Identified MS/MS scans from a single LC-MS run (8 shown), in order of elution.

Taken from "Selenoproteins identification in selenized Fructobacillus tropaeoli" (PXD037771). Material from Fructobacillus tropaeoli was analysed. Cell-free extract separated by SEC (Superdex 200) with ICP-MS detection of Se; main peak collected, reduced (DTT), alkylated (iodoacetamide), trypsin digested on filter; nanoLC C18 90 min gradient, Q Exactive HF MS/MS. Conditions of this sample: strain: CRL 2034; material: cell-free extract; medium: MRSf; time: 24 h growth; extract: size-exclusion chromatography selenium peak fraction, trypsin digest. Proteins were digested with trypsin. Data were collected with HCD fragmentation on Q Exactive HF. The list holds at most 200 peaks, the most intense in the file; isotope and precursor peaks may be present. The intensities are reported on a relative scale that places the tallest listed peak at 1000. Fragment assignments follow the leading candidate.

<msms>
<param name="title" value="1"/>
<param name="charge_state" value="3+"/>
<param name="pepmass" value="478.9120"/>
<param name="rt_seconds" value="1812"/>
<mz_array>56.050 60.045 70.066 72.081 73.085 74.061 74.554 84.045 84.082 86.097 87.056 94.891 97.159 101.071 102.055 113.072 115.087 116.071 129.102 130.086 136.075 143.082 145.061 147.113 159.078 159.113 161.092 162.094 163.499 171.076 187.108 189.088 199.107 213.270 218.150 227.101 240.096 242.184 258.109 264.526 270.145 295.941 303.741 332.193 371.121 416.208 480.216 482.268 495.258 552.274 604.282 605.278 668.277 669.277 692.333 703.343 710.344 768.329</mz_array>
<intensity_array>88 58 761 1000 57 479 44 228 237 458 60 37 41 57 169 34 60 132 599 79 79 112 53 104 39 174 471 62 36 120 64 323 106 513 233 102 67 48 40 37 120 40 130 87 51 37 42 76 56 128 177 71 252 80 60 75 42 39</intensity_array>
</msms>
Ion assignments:
147.113: y1 +K
74.061: y1^2
218.150: y2 +A
332.193: y3 +N
495.258: y4 +Y
552.274: y5 +G
710.344: y7 +GT
242.184: b2 +LK
129.102: y1-18
130.086: y1-17
692.333: y7-18
482.268: b4-17
70.066: imm P
84.045: imm E-18
84.082: imm K-17
86.097: imm L/I
87.056: imm N
101.071: imm Q
102.055: imm E
136.075: imm Y
First choice: LKEQPEGTGYNAK [almost certain, 99%]

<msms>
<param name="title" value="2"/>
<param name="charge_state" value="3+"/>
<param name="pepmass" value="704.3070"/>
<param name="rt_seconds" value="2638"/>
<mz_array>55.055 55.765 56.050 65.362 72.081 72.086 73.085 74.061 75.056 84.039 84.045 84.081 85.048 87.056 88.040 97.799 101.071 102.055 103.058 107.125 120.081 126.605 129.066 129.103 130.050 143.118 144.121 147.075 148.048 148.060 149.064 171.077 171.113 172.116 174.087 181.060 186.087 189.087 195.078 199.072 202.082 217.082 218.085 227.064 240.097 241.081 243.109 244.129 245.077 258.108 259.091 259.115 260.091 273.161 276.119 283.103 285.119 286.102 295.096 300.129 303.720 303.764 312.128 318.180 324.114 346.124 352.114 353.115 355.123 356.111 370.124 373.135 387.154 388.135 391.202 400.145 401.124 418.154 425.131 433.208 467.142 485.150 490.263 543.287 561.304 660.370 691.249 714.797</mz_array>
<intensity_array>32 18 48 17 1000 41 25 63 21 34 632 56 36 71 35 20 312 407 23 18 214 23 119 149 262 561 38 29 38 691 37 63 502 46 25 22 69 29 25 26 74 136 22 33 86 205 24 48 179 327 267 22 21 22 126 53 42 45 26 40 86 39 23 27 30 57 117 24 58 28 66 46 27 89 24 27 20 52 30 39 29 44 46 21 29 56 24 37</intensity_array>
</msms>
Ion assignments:
148.060: y1 +E
276.119: y2 +Q
171.113: b2 +VA
318.180: b3 +F
433.208: b4 +D
561.304: b5 +K
660.370: b6 +V
130.050: y1-18
258.108: y2-18
259.091: y2-17
387.154: y3-18
388.135: y3-17
543.287: b5-18
143.118: a2
129.066: AG internal
171.077: ST-18 internal
174.087: NS-28 internal
186.087: GQ internal
189.087: ST internal
199.072: TD-18 internal
202.082: NS internal
217.082: TD internal
227.064: ED-18 internal
243.109: QN internal
244.129: DK internal
245.077: ED internal
300.129: GQN internal
346.124: TDE internal
355.123: DEQ-18 internal
373.135: DEQ internal
418.154: NSTD internal
490.263: FDKV internal
72.081: imm V
74.061: imm T
84.045: imm E-18
84.081: imm K-17
87.056: imm N
88.040: imm D
101.071: imm Q
102.055: imm E
120.081: imm F
73.085: imm V iso1
85.048: imm E-18 iso1
103.058: imm E iso1
144.121: a2 iso1
149.064: y1 iso1
172.116: b2 iso1
218.085: TD internal iso1
260.091: y2-17 iso1
First choice: VAFDKVEEDAGQNSTDEQE [highly likely, 90%]

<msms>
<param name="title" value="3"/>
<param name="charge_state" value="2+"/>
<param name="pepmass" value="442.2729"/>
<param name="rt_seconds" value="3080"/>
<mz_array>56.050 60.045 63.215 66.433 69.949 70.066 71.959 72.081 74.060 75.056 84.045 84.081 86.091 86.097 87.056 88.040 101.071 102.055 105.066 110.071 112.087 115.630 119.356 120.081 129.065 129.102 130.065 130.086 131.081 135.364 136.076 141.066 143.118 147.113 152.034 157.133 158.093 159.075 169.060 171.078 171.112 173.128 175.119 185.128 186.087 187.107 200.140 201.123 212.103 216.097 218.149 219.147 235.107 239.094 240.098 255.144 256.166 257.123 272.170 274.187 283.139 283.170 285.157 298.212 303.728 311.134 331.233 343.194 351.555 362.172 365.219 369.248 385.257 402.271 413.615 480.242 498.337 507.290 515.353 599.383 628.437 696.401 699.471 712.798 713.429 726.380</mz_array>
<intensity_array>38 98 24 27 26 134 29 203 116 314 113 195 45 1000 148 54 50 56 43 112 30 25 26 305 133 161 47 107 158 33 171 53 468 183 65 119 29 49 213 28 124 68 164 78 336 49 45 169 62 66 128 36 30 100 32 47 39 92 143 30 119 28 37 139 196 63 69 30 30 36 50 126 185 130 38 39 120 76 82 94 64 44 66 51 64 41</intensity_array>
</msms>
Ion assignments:
175.119: y1 +R
272.170: y2 +P
385.257: y3 +L
498.337: y4 +I
599.383: y5 +T
713.429: y6 +N
171.112: b2 +GL
285.157: b3 +N
158.093: y1-17
255.144: y2-17
696.401: y6-17
143.118: a2
70.066: imm P
74.060: imm T
86.097: imm L/I
87.056: imm N
112.087: imm R-17
First choice: GLNTILPR [almost certain, 99%]
Likely co-fragmented peptide: GQALLALAK (2+, m/z 442.78): y1 147.113, b2 186.087, y2 218.149, b3 257.123, y3 331.233, y4 402.271, y5 515.353, y6 628.437, y7 699.471

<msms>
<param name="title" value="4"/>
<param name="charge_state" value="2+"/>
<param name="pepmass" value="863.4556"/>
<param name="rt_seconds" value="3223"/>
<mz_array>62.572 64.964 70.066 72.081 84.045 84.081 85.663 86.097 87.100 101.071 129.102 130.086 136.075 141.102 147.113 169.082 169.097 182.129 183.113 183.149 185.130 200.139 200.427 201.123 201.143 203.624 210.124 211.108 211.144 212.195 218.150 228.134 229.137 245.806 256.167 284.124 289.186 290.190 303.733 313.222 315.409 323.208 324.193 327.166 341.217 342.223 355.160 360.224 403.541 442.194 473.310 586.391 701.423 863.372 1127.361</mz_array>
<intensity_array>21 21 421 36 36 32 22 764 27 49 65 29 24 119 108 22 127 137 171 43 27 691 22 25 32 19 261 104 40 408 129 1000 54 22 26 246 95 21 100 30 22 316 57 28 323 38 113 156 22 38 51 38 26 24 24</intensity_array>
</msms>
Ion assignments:
147.113: y1 +K
218.150: y2 +A
289.186: y3 +A
360.224: y4 +A
473.310: y5 +I
586.391: y6 +L
701.423: y7 +D
228.134: b2 +QV
341.217: b3 +L
129.102: y1-18
130.086: y1-17
201.123: y2-17
210.124: b2-18
211.108: b2-17
323.208: b3-18
324.193: b3-17
101.071: a1
200.139: a2
313.222: a3
141.102: PA-28 internal
169.097: PA internal
183.149: LP-28 internal
185.130: IA internal
211.144: LP internal
256.167: IAA internal
284.124: PAD internal
355.160: PADA internal
442.194: PADAS internal
70.066: imm P
72.081: imm V
84.045: imm Q-17
84.081: imm K-17
86.097: imm L/I
87.100: imm L/I iso1
201.143: a2 iso1
229.137: b2 iso1
290.190: y3 iso1
342.223: b3 iso1
First choice: QVLPADASQDDLIAAAK [almost certain, 99%]

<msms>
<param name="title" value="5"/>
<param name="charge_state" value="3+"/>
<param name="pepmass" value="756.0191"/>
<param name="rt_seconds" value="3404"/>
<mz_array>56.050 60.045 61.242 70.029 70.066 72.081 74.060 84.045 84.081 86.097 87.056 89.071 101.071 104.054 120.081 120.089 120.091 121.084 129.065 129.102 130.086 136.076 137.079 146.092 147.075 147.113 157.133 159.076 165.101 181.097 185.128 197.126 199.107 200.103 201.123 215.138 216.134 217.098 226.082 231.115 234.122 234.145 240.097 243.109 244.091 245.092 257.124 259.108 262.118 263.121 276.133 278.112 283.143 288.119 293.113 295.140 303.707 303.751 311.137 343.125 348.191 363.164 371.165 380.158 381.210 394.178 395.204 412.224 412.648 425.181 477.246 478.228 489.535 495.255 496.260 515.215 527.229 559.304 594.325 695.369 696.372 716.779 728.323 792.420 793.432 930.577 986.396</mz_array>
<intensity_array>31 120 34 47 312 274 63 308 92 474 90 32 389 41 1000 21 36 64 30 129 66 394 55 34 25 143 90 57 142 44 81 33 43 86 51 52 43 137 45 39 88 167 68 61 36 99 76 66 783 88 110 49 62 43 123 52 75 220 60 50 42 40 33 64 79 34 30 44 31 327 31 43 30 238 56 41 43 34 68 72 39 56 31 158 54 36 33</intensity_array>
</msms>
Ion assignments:
147.113: y1 +K
74.060: y1^2
234.145: y2 +S
381.210: y3 +F
495.255: y4 +N
594.325: y5 +V
695.369: y6 +T
348.191: y6^2
792.420: y7 +P
262.118: b2 +FN
425.181: b3 +Y
129.102: y1-18
130.086: y1-17
216.134: y2-18
477.246: y4-18
478.228: y4-17
245.092: b2-17
234.122: a2
159.076: SA internal
181.097: PT-18 internal
199.107: PT internal
200.103: AQ internal
201.123: TV internal
243.109: QN internal
257.124: QQ internal
278.112: NY internal
283.143: YF-28 internal
288.119: TAD internal
311.137: YF internal
371.165: QQN internal
60.045: imm S
70.066: imm P
72.081: imm V
84.045: imm Q-17
84.081: imm K-17
87.056: imm N
101.071: imm Q
120.081: imm F
136.076: imm Y
121.084: imm F iso1
137.079: imm Y iso1
263.121: b2 iso1
496.260: y4 iso1
696.372: y6 iso1
First choice: FNYFTADSSAQQNPTVNFSK [highly likely, 90%]

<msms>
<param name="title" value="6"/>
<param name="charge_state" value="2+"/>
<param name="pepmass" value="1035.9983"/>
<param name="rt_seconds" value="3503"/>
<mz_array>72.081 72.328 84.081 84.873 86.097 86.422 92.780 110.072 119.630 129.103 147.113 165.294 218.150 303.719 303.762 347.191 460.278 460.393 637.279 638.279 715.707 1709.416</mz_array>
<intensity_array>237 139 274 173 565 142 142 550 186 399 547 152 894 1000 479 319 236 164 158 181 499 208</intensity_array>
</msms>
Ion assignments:
147.113: y1 +K
218.150: y2 +A
347.191: y3 +E
460.278: y4 +L
637.279: b6
129.103: y1-18
72.081: imm V
84.081: imm K-17
86.097: imm L/I
110.072: imm H
First choice: [Gln->pyro-Glu]-QGISMHM[Oxidation]QTLVEAADLEAK [highly likely, 85%]; or none of these [less likely, 15%]

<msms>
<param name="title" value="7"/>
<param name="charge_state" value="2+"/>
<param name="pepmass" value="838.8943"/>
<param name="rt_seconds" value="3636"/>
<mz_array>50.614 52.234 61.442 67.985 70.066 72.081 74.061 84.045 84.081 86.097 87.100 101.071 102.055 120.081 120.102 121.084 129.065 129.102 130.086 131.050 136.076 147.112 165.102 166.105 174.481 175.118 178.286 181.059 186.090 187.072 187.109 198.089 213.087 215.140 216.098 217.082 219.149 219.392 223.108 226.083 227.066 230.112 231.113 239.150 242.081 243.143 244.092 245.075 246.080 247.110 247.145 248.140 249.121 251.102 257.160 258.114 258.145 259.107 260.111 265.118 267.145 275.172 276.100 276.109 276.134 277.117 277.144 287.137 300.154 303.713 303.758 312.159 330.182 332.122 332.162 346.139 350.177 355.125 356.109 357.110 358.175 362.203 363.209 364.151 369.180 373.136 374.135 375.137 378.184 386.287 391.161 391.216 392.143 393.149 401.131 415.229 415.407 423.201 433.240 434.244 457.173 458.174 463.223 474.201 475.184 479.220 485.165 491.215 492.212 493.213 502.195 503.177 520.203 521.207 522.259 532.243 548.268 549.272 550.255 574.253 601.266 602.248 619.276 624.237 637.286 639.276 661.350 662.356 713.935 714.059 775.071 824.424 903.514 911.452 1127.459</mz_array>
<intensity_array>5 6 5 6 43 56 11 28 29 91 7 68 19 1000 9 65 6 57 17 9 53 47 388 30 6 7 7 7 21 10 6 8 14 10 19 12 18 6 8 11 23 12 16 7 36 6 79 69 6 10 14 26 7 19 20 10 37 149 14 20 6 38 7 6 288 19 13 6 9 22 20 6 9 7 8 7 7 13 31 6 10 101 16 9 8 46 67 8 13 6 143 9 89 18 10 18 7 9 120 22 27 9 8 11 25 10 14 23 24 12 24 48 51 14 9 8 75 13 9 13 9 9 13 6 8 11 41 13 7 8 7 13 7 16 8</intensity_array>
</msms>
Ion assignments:
147.112: y1 +K
275.172: y2 +Q
362.203: y3 +S
433.240: y4 +A
548.268: y5 +D
661.350: y6 +L
911.452: y8 +SY
276.134: b2 +FQ
391.161: b3 +D
520.203: b4 +E
129.102: y1-18
130.086: y1-17
257.160: y2-18
258.145: y2-17
415.229: y4-18
259.107: b2-17
374.135: b3-17
502.195: b4-18
503.177: b4-17
248.140: a2
492.212: a4
187.072: DA internal
187.109: VS internal
198.089: SQ-18 internal
216.098: SQ internal
217.082: DE-28 internal
219.149: FV-28 internal
223.108: SY-28 internal
227.066: DE-18 internal
244.092: QD internal
245.075: DE internal
247.145: FV internal
249.121: EF-28 internal
251.102: SY internal
277.117: EF internal
287.137: ASQ internal
300.154: LDA internal
355.125: QDE-18 internal
373.136: QDE internal
392.143: DEF internal
491.215: DEFV internal
72.081: imm V
84.045: imm E-18
84.081: imm K-17
86.097: imm L/I
101.071: imm Q
102.055: imm E
120.081: imm F
136.076: imm Y
87.100: imm L/I iso1
121.084: imm F iso1
246.080: DE internal iso1
260.111: b2-17 iso1
363.209: y3 iso1
375.137: b3-17 iso1
393.149: DEF internal iso1
434.244: y4 iso1
493.213: a4 iso1
521.207: b4 iso1
549.272: y5 iso1
662.356: y6 iso1
First choice: FQDEFVSYLDASQK [almost certain, 99%]

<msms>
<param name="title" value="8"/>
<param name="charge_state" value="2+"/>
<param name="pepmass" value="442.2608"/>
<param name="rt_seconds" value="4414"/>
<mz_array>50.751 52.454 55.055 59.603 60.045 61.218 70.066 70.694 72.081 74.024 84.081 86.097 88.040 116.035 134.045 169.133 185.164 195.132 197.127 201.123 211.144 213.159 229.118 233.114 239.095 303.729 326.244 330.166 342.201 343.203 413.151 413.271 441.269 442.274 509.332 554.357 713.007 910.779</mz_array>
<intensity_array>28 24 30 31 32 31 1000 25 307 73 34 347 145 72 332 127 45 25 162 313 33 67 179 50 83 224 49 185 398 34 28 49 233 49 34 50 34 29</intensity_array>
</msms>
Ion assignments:
134.045: y1 +D
233.114: y2 +V
330.166: y3 +P
229.118: b2 +DL
342.201: b3 +I
554.357: b5 +VL
116.035: y1-18
88.040: a1
201.123: a2
169.133: PV-28 internal
185.164: IV-28 internal
197.127: PV internal
211.144: LP internal
213.159: IV internal
326.244: LIV internal
70.066: imm P
72.081: imm V
86.097: imm L/I
343.203: b3 iso1
First choice: DLIVLPVD [almost certain, 99%]